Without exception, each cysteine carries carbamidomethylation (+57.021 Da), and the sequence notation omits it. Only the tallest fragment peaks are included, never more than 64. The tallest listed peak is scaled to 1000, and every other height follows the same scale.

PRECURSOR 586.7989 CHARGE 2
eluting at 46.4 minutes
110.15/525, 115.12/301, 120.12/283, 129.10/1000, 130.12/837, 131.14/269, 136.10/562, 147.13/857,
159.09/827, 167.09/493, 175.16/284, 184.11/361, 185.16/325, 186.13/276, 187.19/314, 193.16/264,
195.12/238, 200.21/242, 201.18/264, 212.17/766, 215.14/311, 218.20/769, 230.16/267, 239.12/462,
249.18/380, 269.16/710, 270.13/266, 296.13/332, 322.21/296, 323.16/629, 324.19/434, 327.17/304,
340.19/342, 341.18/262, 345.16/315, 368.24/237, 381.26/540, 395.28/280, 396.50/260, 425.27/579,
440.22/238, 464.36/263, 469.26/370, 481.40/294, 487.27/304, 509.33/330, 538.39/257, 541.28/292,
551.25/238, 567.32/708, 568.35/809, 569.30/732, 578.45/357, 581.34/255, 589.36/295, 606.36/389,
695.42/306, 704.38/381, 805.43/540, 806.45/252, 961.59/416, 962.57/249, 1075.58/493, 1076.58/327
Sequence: PNGVTHWYAK
ID confidence: 0.99
Modified residues: none
Cleavages seen: 9 of 9
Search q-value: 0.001
Protein match: Acetyl-CoA carboxylase, putative (Tb08.10K10.720, Q57YR7)
Position in protein: 1730-1739
Species: Trypanosoma brucei
Neutral mass: 1171.583 Da
Residues the ladder does not order: none
Fragment assignments:
- 110.15: imm. H
- 129.10: y1-H2O
- 136.10: imm. Y
- 147.13: y1
- 159.09: imm. W
- 184.11: a2
- 195.12: b2-NH3
- 200.21: y2-H2O
- 201.18: y2-NH3
- 212.17: b2
- 218.20: y2
- 269.16: b3
- 368.24: b4
- 381.26: y3
- 469.26: b5
- 481.40: y8²⁺
- 538.39: y9²⁺
- 567.32: y4
- 589.36: b6-NH3
- 606.36: b6
- 704.38: y5
- 805.43: y6
- 806.45: y6 isotope
- 961.59: y8
- 962.57: y8 isotope
- 1075.58: y9
- 1076.58: y9 isotope

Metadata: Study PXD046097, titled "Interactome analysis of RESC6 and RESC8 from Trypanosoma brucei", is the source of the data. Sample origin: Trypanosoma brucei. Digestion: trypsin. Precursors were fragmented using HCD; instrument: Orbitrap Fusion Lumos. Fragments were measured at unit resolution, so match them within 0.5 m/z.